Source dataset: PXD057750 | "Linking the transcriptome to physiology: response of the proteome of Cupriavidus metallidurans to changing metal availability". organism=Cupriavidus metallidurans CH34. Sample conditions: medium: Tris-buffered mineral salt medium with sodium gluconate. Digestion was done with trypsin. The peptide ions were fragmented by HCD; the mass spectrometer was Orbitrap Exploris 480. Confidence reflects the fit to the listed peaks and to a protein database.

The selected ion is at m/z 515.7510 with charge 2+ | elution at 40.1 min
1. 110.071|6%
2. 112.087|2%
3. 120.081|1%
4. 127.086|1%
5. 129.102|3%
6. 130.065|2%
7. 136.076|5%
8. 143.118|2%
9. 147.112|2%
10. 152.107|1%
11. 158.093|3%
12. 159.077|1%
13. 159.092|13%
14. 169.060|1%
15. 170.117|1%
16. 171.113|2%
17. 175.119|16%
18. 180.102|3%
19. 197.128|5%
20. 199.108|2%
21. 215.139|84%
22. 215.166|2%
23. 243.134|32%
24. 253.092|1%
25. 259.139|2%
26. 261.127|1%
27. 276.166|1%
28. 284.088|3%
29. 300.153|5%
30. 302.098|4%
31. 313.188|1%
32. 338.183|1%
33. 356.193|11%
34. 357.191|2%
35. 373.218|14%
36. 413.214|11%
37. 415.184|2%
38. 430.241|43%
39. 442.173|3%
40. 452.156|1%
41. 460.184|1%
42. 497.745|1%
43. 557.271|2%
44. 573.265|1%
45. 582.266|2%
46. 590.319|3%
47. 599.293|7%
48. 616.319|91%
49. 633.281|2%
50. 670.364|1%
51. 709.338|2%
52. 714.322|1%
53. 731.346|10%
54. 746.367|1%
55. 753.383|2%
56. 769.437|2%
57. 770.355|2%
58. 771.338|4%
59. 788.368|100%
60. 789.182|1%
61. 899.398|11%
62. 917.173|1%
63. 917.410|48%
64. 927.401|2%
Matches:
#1 LEGDWGPTR (confident)
Bonds covered: 8 of 8 | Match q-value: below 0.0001 | Source protein: DUF1330 domain-containing protein (Rmet_1054, Q1LPI6) | Precursor neutral mass: 1029.487 Da
Peaks accounted for:
mz,ion
112.087,imm. R-NH3
158.093,y1-NH3
159.092,imm. W
171.113,int(PT-CO)
175.119,y1
199.108,int(PT)
215.139,a2
243.134,b2
259.139,y2-NH3
276.166,y2
284.088,int(EGD-H2O)
300.153,b3
302.098,int(EGD)
356.193,y3-NH3
373.218,y3
413.214,y4-NH3
415.184,b4
430.241,y4
599.293,y5-NH3
616.319,y5
714.322,y6-NH3
731.346,y6
770.355,y7-H2O
771.338,y7-NH3
788.368,y7
899.398,y8-H2O
917.410,y8